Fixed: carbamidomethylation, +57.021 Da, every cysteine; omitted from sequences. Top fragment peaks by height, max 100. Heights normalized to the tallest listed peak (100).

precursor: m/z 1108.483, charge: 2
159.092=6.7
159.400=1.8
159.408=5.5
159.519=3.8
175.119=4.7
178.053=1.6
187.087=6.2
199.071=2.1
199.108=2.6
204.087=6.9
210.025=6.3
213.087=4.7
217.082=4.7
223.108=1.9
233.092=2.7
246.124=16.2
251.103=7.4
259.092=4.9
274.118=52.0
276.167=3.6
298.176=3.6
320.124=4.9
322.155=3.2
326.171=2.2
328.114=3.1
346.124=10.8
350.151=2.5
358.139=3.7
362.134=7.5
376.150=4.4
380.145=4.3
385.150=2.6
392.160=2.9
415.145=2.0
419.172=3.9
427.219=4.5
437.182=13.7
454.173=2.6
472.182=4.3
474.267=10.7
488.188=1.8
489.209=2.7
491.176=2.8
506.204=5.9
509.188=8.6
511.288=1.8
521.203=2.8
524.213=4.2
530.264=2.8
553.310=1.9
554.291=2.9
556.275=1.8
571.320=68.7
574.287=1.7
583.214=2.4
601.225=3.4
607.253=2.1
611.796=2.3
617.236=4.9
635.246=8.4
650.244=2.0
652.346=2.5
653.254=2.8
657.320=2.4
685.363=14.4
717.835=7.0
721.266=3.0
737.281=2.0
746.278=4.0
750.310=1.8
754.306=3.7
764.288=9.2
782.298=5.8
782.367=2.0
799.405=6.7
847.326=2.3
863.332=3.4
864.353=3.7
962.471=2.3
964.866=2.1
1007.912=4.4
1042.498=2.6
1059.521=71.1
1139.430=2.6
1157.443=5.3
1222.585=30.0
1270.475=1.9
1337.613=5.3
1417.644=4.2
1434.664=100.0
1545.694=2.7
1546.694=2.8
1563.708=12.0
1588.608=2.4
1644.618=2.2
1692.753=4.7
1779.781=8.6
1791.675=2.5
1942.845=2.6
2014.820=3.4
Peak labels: {"175.119": "y1", "276.167": "y2", "474.267": "y4", "571.320": "y5", "685.363": "y6", "799.405": "y7", "962.471": "y8", "1059.521": "y9", "530.264": "y9++", "1222.585": "y10", "611.796": "y10++", "1337.613": "y11", "1434.664": "y12", "717.835": "y12++", "1563.708": "y13", "1692.753": "y14", "1779.781": "y15", "1942.845": "y16", "274.118": "b2", "437.182": "b3", "524.213": "b4", "653.254": "b5", "782.298": "b6", "1157.443": "b9", "553.310": "y5-H2O", "554.291": "y5-NH3", "1042.498": "y9-NH3", "1417.644": "y12-NH3", "1545.694": "y13-H2O", "419.172": "b3-H2O", "506.204": "b4-H2O", "635.246": "b5-H2O", "764.288": "b6-H2O", "1139.430": "b9-H2O", "246.124": "a2", "754.306": "a6", "199.071": "internal SE-H2O", "199.108": "internal PT", "213.087": "internal PD", "217.082": "internal SE", "223.108": "internal YS-CO", "233.092": "internal YS-H2O", "251.103": "internal YS", "259.092": "internal EE", "322.155": "internal WY-CO", "328.114": "internal SEE-H2O", "346.124": "internal SEE", "350.151": "internal WY", "362.134": "internal YSE-H2O", "376.150": "internal PDY", "380.145": "internal YSE", "489.209": "internal PYNN", "509.188": "internal YSEE", "750.310": "internal PDYPYN", "159.092": "W immonium", "1546.694": "y13-H2O isotope"}
First choice: SWYSEEPDYPYNNPPTTR, probability 99%
Modified residues: none; Molecular formula: C100H134N24O34; Monoisotopic mass: 2214.9494 Da; Backbone bonds with an ion: 15 of 17; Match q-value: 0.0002; From protein: ShKT domain-containing protein (PLOB_00027736, A0ABN8NTI9); Location: 177-194; Organism: Porites lobata; Precursor neutral mass: 2214.951 Da; Order not shown by the fragments: S1-W2, P15-T16

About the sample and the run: The sample derives from Porites lobata. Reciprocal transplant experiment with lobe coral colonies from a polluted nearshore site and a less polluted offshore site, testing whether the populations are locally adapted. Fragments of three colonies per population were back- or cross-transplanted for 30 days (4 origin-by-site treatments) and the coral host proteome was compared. Coral host S9 fraction in 6 M urea, centrifuged to remove zooxanthellae; reduced, alkylated, trypsin-digested; nanoLC C18 (5-35% acetonitrile, 90 min) on Q Exactive, top-20 DDA, triplicate injections, QC every 5th injection. The sample: material: coral fragment; extract: host S9 post-mitochondrial protein fraction, tryptic digest. Digestion of the proteins employed trypsin. The mass spectrometer used was Q Exactive, with HCD as the fragmentation method.